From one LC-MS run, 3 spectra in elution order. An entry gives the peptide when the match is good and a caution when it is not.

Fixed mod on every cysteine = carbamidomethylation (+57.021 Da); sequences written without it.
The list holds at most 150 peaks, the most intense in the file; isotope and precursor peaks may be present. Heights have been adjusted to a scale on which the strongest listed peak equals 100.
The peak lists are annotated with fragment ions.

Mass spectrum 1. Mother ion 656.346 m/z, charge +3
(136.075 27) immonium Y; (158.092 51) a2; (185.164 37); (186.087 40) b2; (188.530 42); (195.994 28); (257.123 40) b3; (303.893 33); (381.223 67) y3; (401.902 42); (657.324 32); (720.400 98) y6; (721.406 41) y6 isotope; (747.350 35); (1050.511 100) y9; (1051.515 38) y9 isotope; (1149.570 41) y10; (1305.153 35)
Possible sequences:
- NAAIAYTIVSQDPELPHK: 0.90
Backbone bonds with an ion: 6 of 17

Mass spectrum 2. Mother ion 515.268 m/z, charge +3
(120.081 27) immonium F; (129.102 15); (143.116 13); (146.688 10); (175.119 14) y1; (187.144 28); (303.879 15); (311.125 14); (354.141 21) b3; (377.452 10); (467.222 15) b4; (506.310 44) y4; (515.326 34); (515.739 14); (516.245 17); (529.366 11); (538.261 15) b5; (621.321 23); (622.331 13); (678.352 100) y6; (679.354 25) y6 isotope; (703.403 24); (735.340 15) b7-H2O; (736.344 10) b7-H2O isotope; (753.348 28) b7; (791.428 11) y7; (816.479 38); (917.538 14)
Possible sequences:
- SHEIATNLGDFALR: 0.50
- SHEIATNLGDFAIR: 0.50
These differ only by I and L, which have the same mass.

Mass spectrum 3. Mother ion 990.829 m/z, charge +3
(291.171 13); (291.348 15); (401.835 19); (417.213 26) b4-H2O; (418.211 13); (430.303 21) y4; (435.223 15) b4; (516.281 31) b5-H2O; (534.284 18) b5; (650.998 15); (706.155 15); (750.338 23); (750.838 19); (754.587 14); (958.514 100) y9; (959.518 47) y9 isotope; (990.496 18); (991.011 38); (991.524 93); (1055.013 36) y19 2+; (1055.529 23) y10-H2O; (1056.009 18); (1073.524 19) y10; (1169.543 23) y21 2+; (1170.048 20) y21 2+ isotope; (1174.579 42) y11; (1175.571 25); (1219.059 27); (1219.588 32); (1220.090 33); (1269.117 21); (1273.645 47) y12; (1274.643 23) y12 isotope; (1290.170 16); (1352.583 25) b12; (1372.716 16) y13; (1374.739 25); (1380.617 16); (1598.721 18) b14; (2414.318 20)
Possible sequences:
- AVYTVVNDPDQQFVVVTDPTTNDGILK + a sodium ion in place of a proton (+21.982 Da) (site open): 0.40

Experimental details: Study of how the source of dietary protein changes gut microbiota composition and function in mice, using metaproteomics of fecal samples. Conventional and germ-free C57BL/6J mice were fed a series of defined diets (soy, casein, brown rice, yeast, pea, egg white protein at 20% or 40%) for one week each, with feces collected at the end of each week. The protease here was trypsin. Instrument used: Q Exactive HF. Fragmentation used: HCD.